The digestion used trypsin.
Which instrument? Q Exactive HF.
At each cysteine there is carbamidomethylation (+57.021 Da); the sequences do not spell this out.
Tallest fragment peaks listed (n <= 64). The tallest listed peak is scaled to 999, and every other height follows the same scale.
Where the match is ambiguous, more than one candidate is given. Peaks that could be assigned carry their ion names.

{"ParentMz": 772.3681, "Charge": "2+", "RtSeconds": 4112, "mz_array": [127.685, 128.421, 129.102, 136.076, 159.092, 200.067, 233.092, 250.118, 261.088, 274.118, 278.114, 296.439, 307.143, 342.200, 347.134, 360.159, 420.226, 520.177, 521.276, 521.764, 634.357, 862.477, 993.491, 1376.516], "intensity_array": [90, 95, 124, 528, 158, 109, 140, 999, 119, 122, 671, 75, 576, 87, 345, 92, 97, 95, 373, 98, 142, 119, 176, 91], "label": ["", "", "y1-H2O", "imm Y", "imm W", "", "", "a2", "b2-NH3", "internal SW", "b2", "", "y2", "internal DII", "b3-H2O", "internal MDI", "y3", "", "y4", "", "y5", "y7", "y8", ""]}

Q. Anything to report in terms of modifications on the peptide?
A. No modification to report.

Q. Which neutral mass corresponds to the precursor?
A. The value is 1542.722 Da, the product of (m/z − 1.00728) and 2.

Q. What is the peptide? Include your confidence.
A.
#1 NYSWMDIITICK (confidence 0.99)

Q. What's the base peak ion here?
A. m/z 250.118 is due to a2, that is, the first 2 residues (NY), charge 1+, minus CO.

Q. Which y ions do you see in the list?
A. y2, y3, y4, y5, y7 and y8.

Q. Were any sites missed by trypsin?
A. Count: 0.

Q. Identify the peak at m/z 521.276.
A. m/z 521.276 is labelled y4, which refers to the last 4 residues (TICK), charge 1+.